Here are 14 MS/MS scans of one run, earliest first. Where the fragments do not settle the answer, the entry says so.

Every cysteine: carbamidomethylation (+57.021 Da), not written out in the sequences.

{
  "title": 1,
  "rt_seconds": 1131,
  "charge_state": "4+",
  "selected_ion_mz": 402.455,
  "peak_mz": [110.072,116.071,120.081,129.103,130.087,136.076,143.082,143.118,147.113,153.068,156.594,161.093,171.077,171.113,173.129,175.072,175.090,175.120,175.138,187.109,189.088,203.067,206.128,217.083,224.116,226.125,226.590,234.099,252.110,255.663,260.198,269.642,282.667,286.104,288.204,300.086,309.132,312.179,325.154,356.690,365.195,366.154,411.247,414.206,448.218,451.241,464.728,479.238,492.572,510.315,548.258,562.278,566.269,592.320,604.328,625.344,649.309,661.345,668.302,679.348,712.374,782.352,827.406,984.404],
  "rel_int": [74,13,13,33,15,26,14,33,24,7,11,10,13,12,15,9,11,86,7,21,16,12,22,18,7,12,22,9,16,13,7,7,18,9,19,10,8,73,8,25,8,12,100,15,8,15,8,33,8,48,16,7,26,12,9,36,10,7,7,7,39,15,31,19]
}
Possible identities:
1. IGGHGGLSTDSDVVHR, secure, 99%
Precursor neutral mass: 1605.791 Da
Assigned peaks:
* 175.120 = y1
* 312.179 = y2
* 156.594 = y2 2+
* 411.247 = y3
* 206.128 = y3 2+
* 510.315 = y4
* 255.663 = y4 2+
* 625.344 = y5
* 712.374 = y6
* 356.690 = y6 2+
* 827.406 = y7
* 414.206 = y7 2+
* 464.728 = y8 2+
* 171.113 = b2
* 365.195 = b4
* 479.238 = b6
* 592.320 = b7
* 679.348 = b8
* 448.218 = b10 2+
* 661.345 = b8-H2O
* 143.118 = a2
* 451.241 = a6
* 161.093 = internal ST-CO
* 171.077 = internal ST-H2O
* 175.072 = internal DS-CO
* 189.088 = internal ST
* 203.067 = internal DS
* 217.083 = internal TD
* 252.110 = internal GGH
* 309.132 = internal GGHG
* 110.072 = immonium H

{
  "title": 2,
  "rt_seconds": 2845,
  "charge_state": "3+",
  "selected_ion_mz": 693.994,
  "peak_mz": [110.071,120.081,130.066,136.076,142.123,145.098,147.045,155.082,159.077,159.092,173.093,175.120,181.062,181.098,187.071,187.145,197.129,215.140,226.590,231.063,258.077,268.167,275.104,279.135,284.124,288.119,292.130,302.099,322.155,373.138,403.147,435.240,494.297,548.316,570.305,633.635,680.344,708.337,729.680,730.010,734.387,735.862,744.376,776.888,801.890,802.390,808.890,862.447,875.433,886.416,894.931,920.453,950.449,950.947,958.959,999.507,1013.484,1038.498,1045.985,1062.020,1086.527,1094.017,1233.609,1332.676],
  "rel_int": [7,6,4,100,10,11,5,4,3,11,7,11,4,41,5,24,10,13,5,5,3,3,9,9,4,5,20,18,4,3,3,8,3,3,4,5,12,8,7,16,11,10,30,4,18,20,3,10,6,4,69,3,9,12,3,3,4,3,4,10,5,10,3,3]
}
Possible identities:
1. YQWDQGYFQQEIYRR, secure, 98%
Protein's organism: Arabidopsis thaliana; Precursor neutral mass: 2078.960 Da
Assigned peaks:
* 175.120 = y1
* 570.305 = y8 2+
* 680.344 = y10 2+
* 744.376 = y11 2+
* 801.890 = y12 2+
* 894.931 = y13 2+
* 958.959 = y14 2+
* 292.130 = b2
* 735.862 = y11-NH3 2+
* 886.416 = y13-NH3 2+
* 950.449 = y14-NH3 2+
* 275.104 = b2-NH3
* 120.081 = immonium F
* 136.076 = immonium Y
* 159.092 = immonium W
* 802.390 = y12 2+ isotope
* 950.947 = y14-NH3 2+ isotope

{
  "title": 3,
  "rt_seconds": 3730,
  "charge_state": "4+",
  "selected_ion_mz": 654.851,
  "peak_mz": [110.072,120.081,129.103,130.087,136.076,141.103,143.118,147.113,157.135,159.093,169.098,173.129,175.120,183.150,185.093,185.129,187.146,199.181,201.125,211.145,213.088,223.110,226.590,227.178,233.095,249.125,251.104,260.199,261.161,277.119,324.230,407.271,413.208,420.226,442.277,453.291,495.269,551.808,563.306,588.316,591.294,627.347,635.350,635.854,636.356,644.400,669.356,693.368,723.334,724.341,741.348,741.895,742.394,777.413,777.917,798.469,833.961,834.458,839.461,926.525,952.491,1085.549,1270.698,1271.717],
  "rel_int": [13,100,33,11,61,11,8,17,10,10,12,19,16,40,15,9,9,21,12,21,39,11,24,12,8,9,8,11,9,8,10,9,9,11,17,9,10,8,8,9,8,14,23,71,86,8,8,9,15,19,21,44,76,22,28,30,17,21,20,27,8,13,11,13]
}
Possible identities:
1. YSEITFPILAPDPATNKDVHFLK, probable, 90%
Precursor neutral mass: 2615.375 Da
Assigned peaks:
* 147.113 = y1
* 260.199 = y2
* 407.271 = y3
* 635.350 = y11 2+
* 251.104 = b2
* 741.348 = b6
* 129.103 = y1-H2O
* 130.087 = y1-NH3
* 233.095 = b2-H2O
* 723.334 = b6-H2O
* 223.110 = a2
* 324.230 = internal PIL
* 110.072 = immonium H
* 120.081 = immonium F
* 136.076 = immonium Y

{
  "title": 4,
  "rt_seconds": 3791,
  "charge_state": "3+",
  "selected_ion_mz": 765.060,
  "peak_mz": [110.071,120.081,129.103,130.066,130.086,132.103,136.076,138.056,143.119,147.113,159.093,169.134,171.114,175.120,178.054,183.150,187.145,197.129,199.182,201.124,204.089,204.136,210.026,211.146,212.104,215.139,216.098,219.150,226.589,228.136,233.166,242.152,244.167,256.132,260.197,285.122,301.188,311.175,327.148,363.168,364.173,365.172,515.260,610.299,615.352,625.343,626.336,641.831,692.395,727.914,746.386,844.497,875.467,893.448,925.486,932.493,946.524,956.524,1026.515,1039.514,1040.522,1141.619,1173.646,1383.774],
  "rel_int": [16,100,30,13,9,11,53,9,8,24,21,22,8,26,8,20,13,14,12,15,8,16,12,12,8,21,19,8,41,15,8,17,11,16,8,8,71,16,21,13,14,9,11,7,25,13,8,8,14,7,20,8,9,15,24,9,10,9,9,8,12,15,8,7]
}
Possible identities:
1. AGLSDPGRPIASFMFMGPTGVGK, probable, 90%
Precursor neutral mass: 2292.158 Da
Assigned peaks:
* 147.113 = y1
* 204.136 = y2
* 615.352 = y7
* 746.386 = y8
* 925.486 = y18 2+
* 1026.515 = y20 2+
* 242.152 = b3
* 129.103 = y1-H2O
* 130.086 = y1-NH3
* 311.175 = b4-H2O
* 946.524 = b10-H2O
* 626.336 = b13-H2O 2+
* 256.132 = internal GPT
* 120.081 = immonium F

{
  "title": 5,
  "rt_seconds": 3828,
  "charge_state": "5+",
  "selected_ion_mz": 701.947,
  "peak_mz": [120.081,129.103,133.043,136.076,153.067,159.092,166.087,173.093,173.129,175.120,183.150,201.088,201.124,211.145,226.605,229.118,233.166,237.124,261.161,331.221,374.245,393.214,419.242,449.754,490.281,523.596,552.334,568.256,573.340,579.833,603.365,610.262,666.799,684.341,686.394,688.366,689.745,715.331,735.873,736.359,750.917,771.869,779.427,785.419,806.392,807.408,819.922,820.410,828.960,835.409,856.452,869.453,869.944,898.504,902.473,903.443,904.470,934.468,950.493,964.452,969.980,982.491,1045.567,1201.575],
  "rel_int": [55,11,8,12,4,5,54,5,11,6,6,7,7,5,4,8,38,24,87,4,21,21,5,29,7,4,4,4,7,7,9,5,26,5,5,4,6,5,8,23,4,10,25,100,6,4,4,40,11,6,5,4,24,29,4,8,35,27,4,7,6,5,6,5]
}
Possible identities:
1. KMDNCKPCGGAIPLCM[Oxidation]VGEFNLPLDIIDRR, probable, 90%
Protein's organism: Arabidopsis thaliana; Precursor neutral mass: 3504.699 Da
Assigned peaks:
* 175.120 = y1
* 331.221 = y2
* 686.394 = y11 2+
* 750.917 = y12 2+
* 779.427 = y13 2+
* 828.960 = y14 2+
* 902.473 = y15 2+
* 982.491 = y16 2+
* 610.262 = b11 2+
* 666.799 = b12 2+
* 715.331 = b13 2+
* 771.869 = b14 2+
* 568.256 = b15 3+
* 950.493 = y16-CH4SO 2+
* 120.081 = immonium F
* 133.043 = immonium C(cam)

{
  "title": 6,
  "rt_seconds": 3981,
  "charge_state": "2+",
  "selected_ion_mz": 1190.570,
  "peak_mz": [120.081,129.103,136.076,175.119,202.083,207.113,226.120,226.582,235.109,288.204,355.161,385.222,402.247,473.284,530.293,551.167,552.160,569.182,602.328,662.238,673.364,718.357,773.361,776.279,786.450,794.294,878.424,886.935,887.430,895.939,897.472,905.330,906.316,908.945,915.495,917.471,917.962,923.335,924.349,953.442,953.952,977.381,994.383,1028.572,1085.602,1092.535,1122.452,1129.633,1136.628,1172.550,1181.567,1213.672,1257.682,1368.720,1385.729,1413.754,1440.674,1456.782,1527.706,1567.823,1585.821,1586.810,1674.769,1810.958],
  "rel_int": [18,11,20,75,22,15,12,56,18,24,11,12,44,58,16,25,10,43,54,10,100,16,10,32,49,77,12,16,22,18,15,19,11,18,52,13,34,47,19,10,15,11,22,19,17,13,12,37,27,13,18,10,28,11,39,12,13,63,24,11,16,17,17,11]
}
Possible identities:
1. SFLSTGLFSSSSSSSSIGGAAWEK, probable, 90%
Protein's organism: Arabidopsis thaliana; Precursor neutral mass: 2379.125 Da
Assigned peaks:
* 718.357 = y7
* 1092.535 = y11
* 1440.674 = y15
* 1527.706 = y16
* 1674.769 = y17
* 235.109 = b2
* 129.103 = y1-H2O
* 207.113 = a2
* 1181.567 = p-H2O 2+
* 120.081 = immonium F

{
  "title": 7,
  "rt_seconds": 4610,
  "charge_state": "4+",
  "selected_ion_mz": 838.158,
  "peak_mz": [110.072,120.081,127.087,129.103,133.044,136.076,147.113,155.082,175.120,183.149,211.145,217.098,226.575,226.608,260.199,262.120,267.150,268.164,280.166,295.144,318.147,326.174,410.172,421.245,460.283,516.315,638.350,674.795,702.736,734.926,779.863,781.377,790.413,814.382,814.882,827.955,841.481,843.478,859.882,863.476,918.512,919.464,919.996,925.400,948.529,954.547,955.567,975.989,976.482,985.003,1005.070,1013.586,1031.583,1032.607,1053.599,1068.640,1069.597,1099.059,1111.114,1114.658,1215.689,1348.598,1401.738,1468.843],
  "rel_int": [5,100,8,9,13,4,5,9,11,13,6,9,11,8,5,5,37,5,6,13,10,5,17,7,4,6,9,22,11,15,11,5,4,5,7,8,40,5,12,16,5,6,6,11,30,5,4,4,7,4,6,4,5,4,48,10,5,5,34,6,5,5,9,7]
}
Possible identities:
1. KM[Oxidation]DNCKPCGGAIPLCMVGEFNLPLDIIDR, probable, 90%
Protein's organism: Arabidopsis thaliana; Precursor neutral mass: 3348.603 Da
Assigned peaks:
* 175.120 = y1
* 516.315 = y4
* 841.481 = y7
* 421.245 = y7 2+
* 1215.689 = y10
* 1401.738 = y12
* 1348.598 = b12
* 674.795 = b12 2+
* 779.863 = b14 2+
* 859.882 = b15 2+
* 925.400 = b16 2+
* 326.174 = internal PLD
* 120.081 = immonium F
* 133.044 = immonium C(cam)

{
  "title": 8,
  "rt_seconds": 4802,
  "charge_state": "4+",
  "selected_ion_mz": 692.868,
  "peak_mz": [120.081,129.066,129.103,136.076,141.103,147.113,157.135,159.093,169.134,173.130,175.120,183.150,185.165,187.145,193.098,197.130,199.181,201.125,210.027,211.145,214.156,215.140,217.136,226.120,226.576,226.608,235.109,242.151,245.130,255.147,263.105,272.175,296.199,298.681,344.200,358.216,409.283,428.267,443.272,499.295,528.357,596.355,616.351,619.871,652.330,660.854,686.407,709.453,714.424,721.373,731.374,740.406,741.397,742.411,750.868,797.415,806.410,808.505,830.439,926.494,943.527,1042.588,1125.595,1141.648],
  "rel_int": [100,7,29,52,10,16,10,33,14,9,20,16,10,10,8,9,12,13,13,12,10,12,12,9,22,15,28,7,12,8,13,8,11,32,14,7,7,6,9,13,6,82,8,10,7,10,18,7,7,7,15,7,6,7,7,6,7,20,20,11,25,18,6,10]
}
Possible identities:
1. DFTGPSELADCLKDVNVVVIPAGVPR, probable, 90%
Precursor neutral mass: 2767.443 Da
Assigned peaks:
* 175.120 = y1
* 272.175 = y2
* 428.267 = y4
* 499.295 = y5
* 596.355 = y6
* 298.681 = y6 2+
* 709.453 = y7
* 808.505 = y8
* 263.105 = b2
* 255.147 = y2-NH3
* 235.109 = a2
* 226.120 = internal PAG
* 409.283 = internal VVIP
* 120.081 = immonium F

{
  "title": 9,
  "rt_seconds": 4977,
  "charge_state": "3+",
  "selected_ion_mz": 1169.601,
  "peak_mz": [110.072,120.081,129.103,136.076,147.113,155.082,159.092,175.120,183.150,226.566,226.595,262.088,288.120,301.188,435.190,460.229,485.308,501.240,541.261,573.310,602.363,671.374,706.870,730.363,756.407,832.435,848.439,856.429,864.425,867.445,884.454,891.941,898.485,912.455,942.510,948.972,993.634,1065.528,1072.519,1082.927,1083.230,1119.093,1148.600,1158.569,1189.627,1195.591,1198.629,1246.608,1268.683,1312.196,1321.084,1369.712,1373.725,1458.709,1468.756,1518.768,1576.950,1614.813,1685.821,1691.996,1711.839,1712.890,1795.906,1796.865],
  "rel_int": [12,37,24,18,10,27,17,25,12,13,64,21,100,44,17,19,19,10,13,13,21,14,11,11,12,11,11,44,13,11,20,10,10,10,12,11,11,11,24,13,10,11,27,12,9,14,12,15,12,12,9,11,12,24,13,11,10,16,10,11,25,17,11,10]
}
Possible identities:
1. M[Oxidation]NPLVSLLHLYDVVNAPGVTADVSHMDTGAVVR, probable, 90%
Precursor neutral mass: 3505.781 Da
Assigned peaks:
* 175.120 = y1
* 602.363 = y6
* 848.439 = y8
* 1072.519 = y10
* 1458.709 = y14
* 1614.813 = y16
* 1711.839 = y17
* 856.429 = y17 2+
* 891.941 = y18 2+
* 948.972 = y19 2+
* 1468.756 = y28 2+
* 262.088 = b2
* 706.870 = b12 2+
* 756.407 = b13 2+
* 1795.906 = b16
* 898.485 = b16 2+
* 288.120 = internal TAD
* 541.261 = internal PGVTAD
* 110.072 = immonium H
* 136.076 = immonium Y

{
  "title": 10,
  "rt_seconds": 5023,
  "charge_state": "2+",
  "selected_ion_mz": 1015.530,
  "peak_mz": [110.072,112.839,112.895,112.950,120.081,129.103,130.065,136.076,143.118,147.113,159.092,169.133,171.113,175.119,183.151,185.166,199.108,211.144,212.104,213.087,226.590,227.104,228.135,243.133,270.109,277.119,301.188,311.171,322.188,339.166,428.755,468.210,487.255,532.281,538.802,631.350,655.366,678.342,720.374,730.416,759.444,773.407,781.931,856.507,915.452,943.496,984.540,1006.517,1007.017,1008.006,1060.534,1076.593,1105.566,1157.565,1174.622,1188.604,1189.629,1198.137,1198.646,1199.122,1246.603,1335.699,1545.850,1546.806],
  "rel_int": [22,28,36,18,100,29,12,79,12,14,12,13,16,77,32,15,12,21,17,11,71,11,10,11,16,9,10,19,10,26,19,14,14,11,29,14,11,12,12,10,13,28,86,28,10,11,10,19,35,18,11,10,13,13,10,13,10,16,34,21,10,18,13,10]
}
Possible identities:
1. [Gln->pyro-Glu]-QNLEPLFEQYINNLRR, uncertain, 55%
2. something unlisted, uncertain, 45%
Precursor neutral mass: 2029.045 Da
Assigned peaks:
* 175.119 = y1
* 1076.593 = y8
* 538.802 = y8 2+
* 781.931 = y12 2+
* 339.166 = b3
* 468.210 = b4
* 678.342 = b6
* 655.366 = y5-NH3
* 1188.604 = y9-NH3
* 773.407 = y12-NH3 2+
* 311.171 = a3
* 1006.517 = p-H2O 2+
* 1007.017 = p-NH3 2+
* 183.151 = internal PL-CO
* 199.108 = internal EP-CO
* 211.144 = internal PL
* 227.104 = internal EP
* 228.135 = internal NL
* 243.133 = internal LE
* 277.119 = internal FE
* 487.255 = internal EPLF
* 120.081 = immonium F
* 136.076 = immonium Y

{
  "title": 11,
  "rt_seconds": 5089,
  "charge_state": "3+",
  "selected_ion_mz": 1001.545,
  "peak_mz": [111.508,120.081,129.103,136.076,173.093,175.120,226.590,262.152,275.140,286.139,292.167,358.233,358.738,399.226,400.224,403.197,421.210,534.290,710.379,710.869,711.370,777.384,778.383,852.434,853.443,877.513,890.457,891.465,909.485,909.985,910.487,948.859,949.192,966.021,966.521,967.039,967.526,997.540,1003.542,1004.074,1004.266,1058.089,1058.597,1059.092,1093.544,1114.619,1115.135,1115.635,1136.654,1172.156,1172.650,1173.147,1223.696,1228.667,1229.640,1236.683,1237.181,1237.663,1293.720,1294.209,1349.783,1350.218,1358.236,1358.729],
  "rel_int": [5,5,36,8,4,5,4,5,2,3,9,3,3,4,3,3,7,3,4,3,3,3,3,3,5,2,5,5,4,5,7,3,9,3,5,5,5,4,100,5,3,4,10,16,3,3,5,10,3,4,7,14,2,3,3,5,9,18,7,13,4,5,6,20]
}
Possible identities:
1. YKELQDIIAILGLDELSEEDRLTVAR, probable, 90%
Protein's organism: Arabidopsis thaliana; Precursor neutral mass: 3001.613 Da
Assigned peaks:
* 175.120 = y1
* 358.233 = y6 2+
* 292.167 = b2
* 421.210 = b3
* 534.290 = b4
* 777.384 = b6
* 890.457 = b7
* 1003.542 = b8
* 275.140 = b2-NH3
* 403.197 = b3-H2O
* 286.139 = internal GLD
* 399.226 = internal LGLD
* 136.076 = immonium Y
* 891.465 = b7 isotope

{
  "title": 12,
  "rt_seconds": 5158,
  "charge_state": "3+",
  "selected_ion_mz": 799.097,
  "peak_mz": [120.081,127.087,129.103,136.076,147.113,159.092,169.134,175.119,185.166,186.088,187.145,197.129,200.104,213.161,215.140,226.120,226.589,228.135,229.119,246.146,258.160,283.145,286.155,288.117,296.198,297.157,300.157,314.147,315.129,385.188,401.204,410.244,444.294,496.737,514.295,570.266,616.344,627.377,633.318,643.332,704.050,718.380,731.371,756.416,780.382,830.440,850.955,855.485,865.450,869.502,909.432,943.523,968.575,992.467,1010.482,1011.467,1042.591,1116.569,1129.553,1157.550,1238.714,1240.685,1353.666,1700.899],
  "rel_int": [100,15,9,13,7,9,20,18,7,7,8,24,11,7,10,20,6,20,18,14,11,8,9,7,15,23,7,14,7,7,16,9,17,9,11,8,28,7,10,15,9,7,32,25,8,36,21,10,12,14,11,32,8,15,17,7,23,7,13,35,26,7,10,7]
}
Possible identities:
1. RMPTFFETFPVVLVDGDGIVR, secure, 99%
Protein's organism: Arabidopsis thaliana; Precursor neutral mass: 2394.269 Da
Assigned peaks:
* 175.119 = y1
* 444.294 = y4
* 616.344 = y6
* 731.371 = y7
* 830.440 = y8
* 943.523 = y9
* 1042.591 = y10
* 1238.714 = y12
* 633.318 = b5
* 780.382 = b6
* 909.432 = b7
* 1010.482 = b8
* 1157.550 = b9
* 1353.666 = b11
* 992.467 = b8-H2O
* 496.737 = b8-H2O 2+
* 570.266 = b9-H2O 2+
* 1129.553 = a9
* 169.134 = internal PV-CO
* 185.166 = internal VL-CO
* 197.129 = internal PV
* 213.161 = internal VL
* 296.198 = internal PVV
* 120.081 = immonium F

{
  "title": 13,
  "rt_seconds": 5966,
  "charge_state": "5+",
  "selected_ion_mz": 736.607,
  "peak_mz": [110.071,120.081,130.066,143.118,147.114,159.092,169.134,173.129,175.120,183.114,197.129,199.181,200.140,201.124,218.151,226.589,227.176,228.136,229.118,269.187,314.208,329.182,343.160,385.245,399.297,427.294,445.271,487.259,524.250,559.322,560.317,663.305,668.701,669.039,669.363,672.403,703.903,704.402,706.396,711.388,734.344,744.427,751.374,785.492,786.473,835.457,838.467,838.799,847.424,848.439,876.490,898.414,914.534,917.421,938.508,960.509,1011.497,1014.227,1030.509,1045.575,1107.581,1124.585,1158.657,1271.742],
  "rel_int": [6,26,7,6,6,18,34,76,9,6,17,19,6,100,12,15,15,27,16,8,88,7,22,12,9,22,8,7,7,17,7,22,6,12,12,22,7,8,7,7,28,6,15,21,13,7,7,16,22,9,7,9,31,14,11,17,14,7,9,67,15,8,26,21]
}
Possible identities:
1. GGLDPVTGGLWLTDIAHHHLAIAILFLIAGHMYR, probable, 90%
Precursor neutral mass: 3677.999 Da
Assigned peaks:
* 175.120 = y1
* 663.305 = y5
* 734.344 = y6
* 847.424 = y7
* 960.509 = y8
* 1107.581 = y9
* 838.467 = y22 3+
* 228.136 = b3
* 343.160 = b4
* 200.140 = a3
* 110.071 = immonium H
* 120.081 = immonium F
* 159.092 = immonium W
* 838.799 = y22 3+ isotope
Probable second peptide in the scan: TVLIMELINNIAK (2+, m/z 736.43): y1 147.114, b2 201.124, y2 218.151, b3 314.208, b4 427.294, y5 559.322, y6 672.403, y7 785.492, y8 914.534, y9 1045.575, y10 1158.657, y11 1271.742

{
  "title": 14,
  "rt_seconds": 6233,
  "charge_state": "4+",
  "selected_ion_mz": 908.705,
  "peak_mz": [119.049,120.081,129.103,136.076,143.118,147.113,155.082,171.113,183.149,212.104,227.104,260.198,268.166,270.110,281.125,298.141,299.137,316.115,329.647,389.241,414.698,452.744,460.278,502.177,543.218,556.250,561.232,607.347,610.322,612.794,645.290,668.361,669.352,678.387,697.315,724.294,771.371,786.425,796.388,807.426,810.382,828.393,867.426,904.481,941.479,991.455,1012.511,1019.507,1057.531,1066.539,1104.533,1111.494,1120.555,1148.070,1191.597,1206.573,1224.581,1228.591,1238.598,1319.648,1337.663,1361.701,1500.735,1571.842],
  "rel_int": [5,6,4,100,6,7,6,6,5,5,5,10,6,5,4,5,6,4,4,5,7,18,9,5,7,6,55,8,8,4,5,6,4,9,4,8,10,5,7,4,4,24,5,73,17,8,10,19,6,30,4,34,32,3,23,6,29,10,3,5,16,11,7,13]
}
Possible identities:
1. VAGDGPLGEAEDLLYPGGSFDPLGLATDPEAFAELK, secure, 99%
Precursor neutral mass: 3630.791 Da
Assigned peaks:
* 147.113 = y1
* 260.198 = y2
* 389.241 = y3
* 460.278 = y4
* 607.347 = y5
* 678.387 = y6
* 807.426 = y7
* 904.481 = y8
* 452.744 = y8 2+
* 1019.507 = y9
* 1120.555 = y10
* 1191.597 = y11
* 1361.701 = y13
* 1571.842 = y15
* 786.425 = y15 2+
* 1066.539 = y21 2+
* 1148.070 = y22 2+
* 171.113 = b2
* 610.322 = b7
* 796.388 = b9
* 867.426 = b10
* 1111.494 = b12
* 1224.581 = b13
* 1337.663 = b14
* 1500.735 = b15
* 129.103 = y1-H2O
* 1057.531 = y21-H2O 2+
* 1206.573 = b13-H2O
* 1319.648 = b14-H2O
* 143.118 = a2
* 155.082 = internal GP
* 212.104 = internal PGG
* 227.104 = internal PE
* 268.166 = internal GPL
* 270.110 = internal DGP
* 298.141 = internal PEA
* 299.137 = internal PGGS
* 316.115 = internal AED
* 561.232 = internal PGGSFD
* 645.290 = internal PEAFAE
* 120.081 = immonium F
* 136.076 = immonium Y

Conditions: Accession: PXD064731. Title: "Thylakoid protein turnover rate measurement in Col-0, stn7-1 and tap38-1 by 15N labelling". Organism: Arabidopsis thaliana. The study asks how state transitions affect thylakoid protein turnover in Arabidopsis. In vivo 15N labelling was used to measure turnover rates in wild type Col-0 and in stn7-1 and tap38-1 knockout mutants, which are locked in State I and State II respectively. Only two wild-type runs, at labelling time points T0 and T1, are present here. Conditions of this sample: strain: Col-0; genotype: wild type; treatment: 15N metabolic labelling. The digest was prepared with trypsin. Setup: Orbitrap Exploris 240, HCD.